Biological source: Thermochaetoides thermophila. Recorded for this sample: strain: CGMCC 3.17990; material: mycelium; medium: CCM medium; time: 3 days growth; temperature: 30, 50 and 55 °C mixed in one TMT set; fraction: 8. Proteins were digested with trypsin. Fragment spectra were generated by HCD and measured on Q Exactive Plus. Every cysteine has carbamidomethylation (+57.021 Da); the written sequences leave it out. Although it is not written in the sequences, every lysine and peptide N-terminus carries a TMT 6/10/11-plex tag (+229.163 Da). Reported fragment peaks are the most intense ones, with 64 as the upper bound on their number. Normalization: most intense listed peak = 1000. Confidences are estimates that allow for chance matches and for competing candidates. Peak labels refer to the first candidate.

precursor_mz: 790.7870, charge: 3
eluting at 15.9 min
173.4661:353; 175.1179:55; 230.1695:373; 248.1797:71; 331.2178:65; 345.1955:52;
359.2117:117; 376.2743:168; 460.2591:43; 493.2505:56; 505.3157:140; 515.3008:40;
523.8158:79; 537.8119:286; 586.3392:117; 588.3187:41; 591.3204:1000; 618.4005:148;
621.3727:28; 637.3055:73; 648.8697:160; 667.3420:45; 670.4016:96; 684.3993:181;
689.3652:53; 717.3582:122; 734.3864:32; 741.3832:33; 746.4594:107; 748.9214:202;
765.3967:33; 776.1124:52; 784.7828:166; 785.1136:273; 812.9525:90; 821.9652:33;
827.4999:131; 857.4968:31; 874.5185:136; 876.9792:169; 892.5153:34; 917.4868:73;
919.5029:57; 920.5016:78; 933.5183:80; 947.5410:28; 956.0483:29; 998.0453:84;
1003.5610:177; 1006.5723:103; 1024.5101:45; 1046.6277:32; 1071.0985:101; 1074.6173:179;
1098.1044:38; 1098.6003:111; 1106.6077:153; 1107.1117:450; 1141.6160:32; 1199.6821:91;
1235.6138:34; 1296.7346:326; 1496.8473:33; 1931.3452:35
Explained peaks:
- intact tag, 230.1695
- a1, 331.2178
- b1, 359.2117
- y1, 376.2743
- b2, 460.2591
- y2, 505.3157
- b5++, 537.8119
- b6++, 586.3392
- b3, 588.3187
- y3, 618.4005
- y9++, 648.8697
- b8++, 684.3993
- a4, 689.3652
- b4, 717.3582
- y4, 746.4594
- b9++, 748.9214
- parent-H2O+++, 784.7828
- parent-NH3+++, 785.1136
- b10++, 812.9525
- y10++, 827.4999
- y5-NH3, 857.4968
- y5, 874.5185
- b11++, 876.9792
- b12++, 933.5183
- y12-NH3++, 947.5410
- y12++, 956.0483
- b13++, 998.0453
- y6, 1003.5610
- y13++, 1006.5723
- a5, 1046.6277
- b5, 1074.6173
- y8, 1199.6821
- y9, 1296.7346
Proposed sequence: ETQEKPPVEQQLEK (confident, 99%)
Modified residues: only the fixed ones
Monoisotopic mass: 2369.3411 Da
Mass error: -0.8 ppm
From protein: non-specific serine/threonine protein kinase (CTHT_0044110, G0S907)
Residues: 472-485
Protein's organism: Chaetomium thermophilum
Neutral mass: 2369.339 Da